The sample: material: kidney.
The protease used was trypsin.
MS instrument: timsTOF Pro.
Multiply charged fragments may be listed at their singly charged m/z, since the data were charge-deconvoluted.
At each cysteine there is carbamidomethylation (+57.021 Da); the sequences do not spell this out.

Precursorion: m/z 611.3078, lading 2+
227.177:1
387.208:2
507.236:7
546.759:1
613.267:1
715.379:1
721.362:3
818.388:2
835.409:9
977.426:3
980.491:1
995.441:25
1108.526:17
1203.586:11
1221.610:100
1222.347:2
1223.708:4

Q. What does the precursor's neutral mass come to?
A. The m/z less the proton mass (1.00728), all multiplied by 2, is 1220.601 Da.

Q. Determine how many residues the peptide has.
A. Residue count: 9.

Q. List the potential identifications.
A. ILCNK(+86.04)CATR (confidence 0.90)

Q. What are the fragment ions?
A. 1221.610 -> p; 995.441 -> y(7); 1108.526 -> y(8); 835.409 -> y(6); 507.236 -> y(4); 977.426 -> y(7)-H2O; 721.362 -> y(5); 818.388 -> y(6)-NH3; 387.208 -> b(3); 715.379 -> b(5); 227.177 -> b(2)

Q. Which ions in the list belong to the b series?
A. b2, b3 and b5.

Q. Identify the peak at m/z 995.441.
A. The ion y(7) accounts for m/z 995.441: the last 7 residues (CNKCATR), charge 1+.